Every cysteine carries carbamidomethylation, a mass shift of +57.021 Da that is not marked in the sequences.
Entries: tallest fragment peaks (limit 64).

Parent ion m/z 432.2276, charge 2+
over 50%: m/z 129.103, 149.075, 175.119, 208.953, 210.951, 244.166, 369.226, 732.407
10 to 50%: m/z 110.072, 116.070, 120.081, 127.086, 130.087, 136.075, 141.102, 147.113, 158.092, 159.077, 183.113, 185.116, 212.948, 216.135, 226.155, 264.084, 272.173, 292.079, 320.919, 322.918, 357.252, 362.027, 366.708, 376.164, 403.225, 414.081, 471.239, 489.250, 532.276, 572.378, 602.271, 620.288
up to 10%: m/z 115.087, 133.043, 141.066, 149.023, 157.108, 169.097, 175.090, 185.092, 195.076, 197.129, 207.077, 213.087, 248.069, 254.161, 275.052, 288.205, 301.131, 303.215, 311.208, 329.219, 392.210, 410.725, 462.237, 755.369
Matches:
- MCSKLPK [secure]
PTMs: only the fixed ones
Formula: C36H66N10O10S2
Monoisotopic mass: 862.4405 Da
Intensity explained: 43%
Bond coverage: 5 of 6
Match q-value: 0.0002
Protein's organism: Homo sapiens
Annotation: 147.113 [y1]; 244.166 [y2]; 357.252 [y3]; 572.378 [y5]; 732.407 [y6]; 366.708 [y6++]; 292.079 [b2]; 620.288 [b5]; 129.103 [y1-H2O]; 130.087 [y1-NH3]; 226.155 [y2-H2O]; 264.084 [a2]; 311.208 [internal SKL-H2O]; 329.219 [internal SKL]; 376.164 [internal CSK]; 489.250 [internal CSKL]; 133.043 [immonium C(cam)]

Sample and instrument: Organism: Homo sapiens. Sample details: strain: LN308 glioblastoma cell line; material: conditioned medium (secretome); medium: serum-free DMEM; extract: ethanol-precipitated proteins, tryptic digest. Enzymatic digestion was performed using trypsin. Setup: Q Exactive, HCD.